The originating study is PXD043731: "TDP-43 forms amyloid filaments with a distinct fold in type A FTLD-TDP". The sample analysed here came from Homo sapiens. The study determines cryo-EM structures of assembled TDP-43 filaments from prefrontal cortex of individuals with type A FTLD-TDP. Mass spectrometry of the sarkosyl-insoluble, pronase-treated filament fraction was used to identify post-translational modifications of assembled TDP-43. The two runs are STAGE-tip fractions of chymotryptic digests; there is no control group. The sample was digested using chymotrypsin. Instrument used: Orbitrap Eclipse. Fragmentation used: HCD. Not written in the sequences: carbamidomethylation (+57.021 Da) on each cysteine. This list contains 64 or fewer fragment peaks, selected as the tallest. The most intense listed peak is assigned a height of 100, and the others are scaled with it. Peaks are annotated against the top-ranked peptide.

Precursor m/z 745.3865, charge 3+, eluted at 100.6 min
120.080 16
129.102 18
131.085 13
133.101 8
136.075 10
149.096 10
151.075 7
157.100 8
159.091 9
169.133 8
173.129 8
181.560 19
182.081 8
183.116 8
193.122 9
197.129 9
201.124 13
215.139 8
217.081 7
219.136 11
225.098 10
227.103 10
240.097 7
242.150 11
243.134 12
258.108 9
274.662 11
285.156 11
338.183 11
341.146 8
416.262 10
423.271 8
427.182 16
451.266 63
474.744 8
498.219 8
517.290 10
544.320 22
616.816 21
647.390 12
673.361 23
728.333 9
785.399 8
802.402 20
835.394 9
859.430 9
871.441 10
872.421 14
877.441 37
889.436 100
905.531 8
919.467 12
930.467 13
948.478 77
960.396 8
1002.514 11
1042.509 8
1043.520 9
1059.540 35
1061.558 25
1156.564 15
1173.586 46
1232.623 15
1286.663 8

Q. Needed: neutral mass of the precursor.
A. (m/z − 1.00728) × 3 = 2233.138 Da.

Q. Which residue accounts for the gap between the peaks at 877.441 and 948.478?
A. A difference of 71.037 is observed; it matches alanine (A), residue mass 71.037.

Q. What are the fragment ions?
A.
| m/z | ion |
|---|---|
| 889.436 | y7+ |
| 948.478 | b9+ |
| 451.266 | b4+ |
| 1173.586 | y10+ |
| 877.441 | b8+ |
| 1059.540 | y9+ |
| 1061.558 | b10+ |
| 673.361 | y5+ |
| 544.320 | y4+ |
| 616.816 | b12++ |
| 802.402 | y6+ |
| 427.182 | int. PVDD |
| 1232.623 | b12+ |
| 1156.564 | y10-NH3+ |
| 201.124 | int. SL |
| 930.467 | b9-H2O+ |
| 647.390 | b6+ |
| 243.134 | y2-NH3+ |
| 338.183 | b3+ |
| 285.156 | int. ING |
| 274.662 | b5++ |
| 242.150 | y2-H2O+ |
| 1002.514 | y8+ |
| 416.262 | y3+ |
| 225.098 | b2+ |
| 859.430 | b8-H2O+ |
| 258.108 | int. EQ |
| 1043.520 | b19-NH3++ |
| 197.129 | int. PV |
| 474.744 | b9++ |
| 498.219 | int. PVDDA |
| 423.271 | a4+ |
| 173.129 | int. SL-CO |
| 1042.509 | y9-NH3+ |
| 1286.663 | y11+ |
| 169.133 | int. PV-CO |
| 217.081 | int. SE |
| 240.097 | int. EQ-H2O |

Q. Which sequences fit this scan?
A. HSLLPVDDAINGLSEEQRQL
Posterior probability: 99%

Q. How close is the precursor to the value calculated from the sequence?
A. A theoretical m/z of 745.3852 puts the error at +1.7 ppm.

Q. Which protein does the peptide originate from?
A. Isovaleryl-CoA dehydrogenase, mitochondrial (IVD, P26440), residues 33 to 52.

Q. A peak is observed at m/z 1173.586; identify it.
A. The ion at m/z 1173.586 is y10+, corresponding to the last 10 residues (NGLSEEQRQL), charge 1+.